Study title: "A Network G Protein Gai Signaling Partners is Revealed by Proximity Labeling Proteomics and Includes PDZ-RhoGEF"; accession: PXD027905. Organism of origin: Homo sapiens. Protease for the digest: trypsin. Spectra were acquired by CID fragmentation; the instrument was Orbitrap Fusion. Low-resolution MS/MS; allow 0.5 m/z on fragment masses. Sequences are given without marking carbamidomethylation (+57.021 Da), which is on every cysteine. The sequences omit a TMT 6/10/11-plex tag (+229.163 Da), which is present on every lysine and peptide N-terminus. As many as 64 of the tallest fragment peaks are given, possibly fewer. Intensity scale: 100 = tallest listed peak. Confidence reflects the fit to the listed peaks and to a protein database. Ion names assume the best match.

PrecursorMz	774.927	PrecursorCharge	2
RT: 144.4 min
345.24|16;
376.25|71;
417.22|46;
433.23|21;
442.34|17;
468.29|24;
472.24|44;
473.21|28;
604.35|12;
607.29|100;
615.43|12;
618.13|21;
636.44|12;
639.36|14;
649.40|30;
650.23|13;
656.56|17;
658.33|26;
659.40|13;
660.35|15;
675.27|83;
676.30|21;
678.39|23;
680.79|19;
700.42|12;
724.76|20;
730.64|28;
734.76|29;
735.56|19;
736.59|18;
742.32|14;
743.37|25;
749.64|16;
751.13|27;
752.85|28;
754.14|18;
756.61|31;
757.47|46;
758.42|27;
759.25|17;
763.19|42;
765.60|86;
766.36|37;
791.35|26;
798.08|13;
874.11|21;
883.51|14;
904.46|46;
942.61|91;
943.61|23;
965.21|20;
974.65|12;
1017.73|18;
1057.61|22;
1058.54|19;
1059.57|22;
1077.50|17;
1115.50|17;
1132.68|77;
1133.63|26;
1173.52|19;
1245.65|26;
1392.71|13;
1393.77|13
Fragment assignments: y3 (417.22); y6 (758.42); y8 (942.61); y8^2+ (472.24); y9 (1057.61); b1 (345.24); b3 (607.29); b4 (678.39); b5 (791.35); b6 (904.46); b8 (1132.68); b9 (1245.65); b4-H2O (660.35); p-H2O^2+ (765.60); y6 isotope (759.25); y8 isotope (943.61); b8 isotope (1133.63)
Putative peptide: DFDALILDLER (99%)
Calculated monoisotopic mass: 1547.8398 Da; Bond coverage: 8 of 10; Protein's organism: Homo sapiens; Order not fixed by the main ion series: L7-D8, E10-R11